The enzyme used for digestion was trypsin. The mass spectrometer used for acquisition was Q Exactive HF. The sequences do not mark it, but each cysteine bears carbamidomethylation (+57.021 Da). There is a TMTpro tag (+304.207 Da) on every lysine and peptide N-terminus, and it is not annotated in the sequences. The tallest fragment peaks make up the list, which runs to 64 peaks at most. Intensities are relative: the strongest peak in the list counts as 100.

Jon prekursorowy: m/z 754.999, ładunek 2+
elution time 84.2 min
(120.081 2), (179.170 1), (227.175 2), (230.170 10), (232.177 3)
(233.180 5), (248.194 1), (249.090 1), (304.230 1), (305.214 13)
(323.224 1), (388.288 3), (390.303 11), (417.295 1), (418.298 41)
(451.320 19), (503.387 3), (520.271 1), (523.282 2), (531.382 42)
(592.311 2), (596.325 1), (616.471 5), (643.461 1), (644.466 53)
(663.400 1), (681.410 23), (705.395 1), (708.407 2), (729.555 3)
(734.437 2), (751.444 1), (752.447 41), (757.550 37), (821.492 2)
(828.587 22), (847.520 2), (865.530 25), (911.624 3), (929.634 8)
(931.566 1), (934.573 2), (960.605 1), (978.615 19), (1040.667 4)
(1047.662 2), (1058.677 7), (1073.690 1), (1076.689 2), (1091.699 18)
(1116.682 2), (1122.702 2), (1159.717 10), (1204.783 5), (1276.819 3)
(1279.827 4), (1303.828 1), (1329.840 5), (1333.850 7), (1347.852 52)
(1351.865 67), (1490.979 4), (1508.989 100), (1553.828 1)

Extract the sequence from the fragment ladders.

Taking the precursor at m/z 754.999 with its charge of 2+, we get a neutral mass of 1507.983 Da.

y series (read from the C-terminus; start 19.018, water plus a proton):
y1 451.320: +432.302 = K(+304.21)
y3 681.410: +230.090 = a gap (could be E + T, or M + V, in either order)
y4 752.447: +71.037 = A
y5 865.530: +113.083 = L/I
y6 978.615: +113.085 = L/I
y7 1091.699: +113.084 = L/I
Step from the final y ion to the whole peptide (MH+): 417.29 = L/I with the terminal +304.21

b-ion series, N-terminus onward, starting at 1.007 (a proton):
b1 418.298: +417.291 = L/I with the terminal +304.21
b2 531.382: +113.084 = L/I
b3 644.466: +113.084 = L/I
b4 757.550: +113.084 = L/I
b5 828.587: +71.037 = A
b6 929.634: +101.047 = T
b7 1058.677: +129.043 = E
MH+ - H2O - last b ion: 432.30 = K(+304.21)

Peptide: LLLIATEK | calculated mass: 1507.983 Da. Caveat: nothing in these steps tells L from I.

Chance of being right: 0.99
Identified fragments: 227.18 [int LL], 305.21 [whole tag], 390.30 [a1], 418.30 [b1], 451.32 [y1], 503.39 [a2], 531.38 [b2], 616.47 [a3], 644.47 [b3], 663.40 [y3-H2O], 681.41 [y3], 729.56 [a4], 734.44 [y4-H2O], 752.45 [y4], 757.55 [b4], 828.59 [b5], 847.52 [y5-H2O], 865.53 [y5], 911.62 [b6-H2O], 929.63 [b6], 960.61 [y6-H2O], 978.62 [y6], 1040.67 [b7-H2O], 1058.68 [b7], 1073.69 [y7-H2O], 1091.70 [y7], 1508.99 [p]